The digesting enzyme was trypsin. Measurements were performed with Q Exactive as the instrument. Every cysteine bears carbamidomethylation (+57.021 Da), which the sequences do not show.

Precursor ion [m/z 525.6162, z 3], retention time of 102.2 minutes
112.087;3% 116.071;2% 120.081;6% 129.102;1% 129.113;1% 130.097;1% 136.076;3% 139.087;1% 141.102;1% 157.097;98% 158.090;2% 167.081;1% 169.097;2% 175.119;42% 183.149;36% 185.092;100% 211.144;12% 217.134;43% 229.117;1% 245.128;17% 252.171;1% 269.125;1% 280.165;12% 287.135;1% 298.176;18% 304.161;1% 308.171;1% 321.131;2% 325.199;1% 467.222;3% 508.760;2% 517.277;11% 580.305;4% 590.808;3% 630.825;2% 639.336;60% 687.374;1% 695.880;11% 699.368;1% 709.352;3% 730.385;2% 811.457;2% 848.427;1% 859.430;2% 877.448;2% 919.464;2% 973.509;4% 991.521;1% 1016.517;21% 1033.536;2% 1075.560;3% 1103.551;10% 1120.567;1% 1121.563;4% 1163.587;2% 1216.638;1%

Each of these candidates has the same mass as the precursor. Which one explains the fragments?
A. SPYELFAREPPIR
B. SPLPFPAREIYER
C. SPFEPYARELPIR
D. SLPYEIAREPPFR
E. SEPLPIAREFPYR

B, that is, SPLPFPAREIYER.

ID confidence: 0.99
Assignments:
imm. R-NH3 112.087
imm. F 120.081
imm. R 129.113
imm. Y 136.076
int(PA-CO) 141.102
a2 157.097
y1-NH3 158.090
b2-H2O 167.081
int(PA) 169.097
y1 175.119
int(PL-CO) 183.149
b2 185.092
int(PL) 211.144
int(PF-CO) 217.134
int(PF) 245.128
b3-H2O 280.165
y2-NH3 287.135
b3 298.176
y2 304.161
int(PAR) 325.199
y3 467.222
y8-NH3++ 508.760
y8++ 517.277
y4 580.305
y9++ 590.808
y10-NH3++ 630.825
y10++ 639.336
y11-NH3++ 687.374
y11++ 695.880
y5 709.352
int(PAREIY) 730.385
y6-NH3 848.427
y7-NH3 919.464
y8-NH3 1016.517
y8 1033.536
y9-NH3 1163.587